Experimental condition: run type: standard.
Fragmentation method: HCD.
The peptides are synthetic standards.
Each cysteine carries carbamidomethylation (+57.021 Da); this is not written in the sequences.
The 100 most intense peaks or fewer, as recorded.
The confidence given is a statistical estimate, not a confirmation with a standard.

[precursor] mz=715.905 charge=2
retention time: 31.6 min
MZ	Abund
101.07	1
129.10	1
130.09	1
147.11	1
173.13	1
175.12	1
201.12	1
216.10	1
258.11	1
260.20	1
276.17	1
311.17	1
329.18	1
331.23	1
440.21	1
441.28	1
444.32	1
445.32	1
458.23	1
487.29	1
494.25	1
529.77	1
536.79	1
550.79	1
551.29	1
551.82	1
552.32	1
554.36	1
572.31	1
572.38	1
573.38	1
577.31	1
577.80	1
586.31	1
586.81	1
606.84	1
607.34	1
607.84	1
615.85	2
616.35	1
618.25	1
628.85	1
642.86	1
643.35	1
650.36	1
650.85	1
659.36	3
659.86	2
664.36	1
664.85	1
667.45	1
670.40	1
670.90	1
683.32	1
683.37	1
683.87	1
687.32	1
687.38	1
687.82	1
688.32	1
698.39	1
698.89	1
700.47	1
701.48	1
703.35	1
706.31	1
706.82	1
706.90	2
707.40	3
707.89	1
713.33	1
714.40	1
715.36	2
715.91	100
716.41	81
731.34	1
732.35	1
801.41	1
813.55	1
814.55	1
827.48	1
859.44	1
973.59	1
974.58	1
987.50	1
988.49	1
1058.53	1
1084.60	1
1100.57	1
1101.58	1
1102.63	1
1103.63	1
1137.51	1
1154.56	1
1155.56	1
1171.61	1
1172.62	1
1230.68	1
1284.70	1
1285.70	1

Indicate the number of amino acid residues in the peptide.
12 residues long.

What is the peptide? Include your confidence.
LSQECLKQLAIK [99%]

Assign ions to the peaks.
101.07  imm. Q
129.10  y1-H2O
130.09  y1-NH3
147.11  y1
173.13  a2
201.12  b2
216.10  internal SQ
258.11  internal QE
260.20  y2
311.17  b3-H2O
329.18  b3
331.23  y3
440.21  b4-H2O
441.28  internal KQLA
444.32  y4
445.32  y4 M+1
458.23  b4
487.29  y8²⁺
494.25  b8²⁺
550.79  b9²⁺
551.29  b9²⁺ M+1
551.82  y9²⁺
552.32  y9²⁺ M+1
572.38  y5
573.38  y5 M+1
577.31  b10-H2O²⁺
577.80  b10-NH3²⁺
586.31  b10²⁺
586.81  b10²⁺ M+1
606.84  y10-H2O²⁺
607.34  y10-NH3²⁺
607.84  y10-NH3²⁺ M+1
615.85  y10²⁺
616.35  y10²⁺ M+1
618.25  b5
642.86  b11²⁺
643.35  b11²⁺ M+1
650.36  y11-H2O²⁺
650.85  y11-NH3²⁺
659.36  y11²⁺
659.86  y11²⁺ M+1
700.47  y6
701.48  y6 M+1
703.35  a6
706.90  prec-H2O²⁺
707.40  prec-H2O²⁺ M+1
707.89  prec-H2O²⁺ M+2
713.33  b6-H2O
715.91  prec²⁺
716.41  prec²⁺ M+1
731.34  b6
813.55  y7
814.55  y7 M+1
859.44  b7
973.59  y8
974.58  y8 M+1
987.50  b8
988.49  b8 M+1
1100.57  b9
1101.58  b9 M+1
1102.63  y9
1103.63  y9 M+1
1171.61  b10
1172.62  b10 M+1
1230.68  y10
1284.70  b11
1285.70  b11 M+1

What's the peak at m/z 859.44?
It is b7 at m/z 859.44: the first 7 residues (LSQECLK), charge 1+.